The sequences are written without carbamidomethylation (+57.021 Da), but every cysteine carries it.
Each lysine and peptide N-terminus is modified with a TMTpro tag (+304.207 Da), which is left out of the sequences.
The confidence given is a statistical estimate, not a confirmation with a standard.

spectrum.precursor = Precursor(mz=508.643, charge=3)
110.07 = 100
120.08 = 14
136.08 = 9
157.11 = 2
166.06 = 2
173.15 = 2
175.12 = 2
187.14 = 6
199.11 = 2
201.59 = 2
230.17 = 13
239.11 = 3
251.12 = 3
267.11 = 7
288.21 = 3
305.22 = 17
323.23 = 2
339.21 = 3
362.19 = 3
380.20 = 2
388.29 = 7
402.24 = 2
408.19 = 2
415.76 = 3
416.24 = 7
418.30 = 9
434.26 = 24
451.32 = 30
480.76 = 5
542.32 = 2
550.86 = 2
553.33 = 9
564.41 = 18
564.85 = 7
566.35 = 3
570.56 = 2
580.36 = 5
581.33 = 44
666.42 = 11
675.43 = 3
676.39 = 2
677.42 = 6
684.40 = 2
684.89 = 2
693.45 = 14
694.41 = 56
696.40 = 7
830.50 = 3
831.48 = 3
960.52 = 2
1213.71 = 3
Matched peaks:
451.32  y1 +K
564.41  y2 +L
693.45  y3 +E
415.76  y4++ +H
434.26  b1 +E
581.33  b2 +F
694.41  b3 +L
416.24  b4++ +H
960.52  b5 +E
480.76  b5++
553.33  a2
666.42  a3
239.11  internal HE-CO
267.11  internal HE
362.19  internal LHE-H2O
380.20  internal LHE
110.07  imm H
120.08  imm F
305.22  whole tag
Match: EFLHELK [high]
Molecular formula: C59[13C]14H116N12[15N]4O18; Calculated monoisotopic mass: 1522.9005 Da; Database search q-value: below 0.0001; Observed mass: 1522.907 Da

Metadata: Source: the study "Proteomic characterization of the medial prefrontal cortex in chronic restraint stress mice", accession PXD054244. Sample: Mus musculus. Conditions of this sample: material: medial prefrontal cortex. The digest was prepared with trypsin. Acquisition was done on Orbitrap Fusion Lumos.